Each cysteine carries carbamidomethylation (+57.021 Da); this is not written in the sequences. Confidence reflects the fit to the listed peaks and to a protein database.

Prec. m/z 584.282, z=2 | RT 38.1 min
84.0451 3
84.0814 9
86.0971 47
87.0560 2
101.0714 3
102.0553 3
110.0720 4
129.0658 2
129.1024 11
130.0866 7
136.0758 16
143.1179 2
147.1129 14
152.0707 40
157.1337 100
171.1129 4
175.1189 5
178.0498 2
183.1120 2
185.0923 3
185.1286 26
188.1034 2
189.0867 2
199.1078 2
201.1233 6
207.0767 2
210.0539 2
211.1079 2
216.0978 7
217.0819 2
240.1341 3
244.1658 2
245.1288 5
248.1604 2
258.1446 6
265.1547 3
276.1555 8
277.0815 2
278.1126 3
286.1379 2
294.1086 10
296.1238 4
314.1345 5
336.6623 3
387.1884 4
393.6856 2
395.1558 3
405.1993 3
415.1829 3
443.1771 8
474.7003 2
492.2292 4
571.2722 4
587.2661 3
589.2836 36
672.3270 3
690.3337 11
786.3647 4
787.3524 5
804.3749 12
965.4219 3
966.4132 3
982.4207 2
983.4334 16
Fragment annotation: none
Assignment: no confident match
Measured neutral mass: 1166.549 Da

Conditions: Species in the dataset: Caenorhabditis elegans and Homo sapiens. Digestion of the proteins employed trypsin. Spectra were recorded on Q Exactive HF using HCD fragmentation.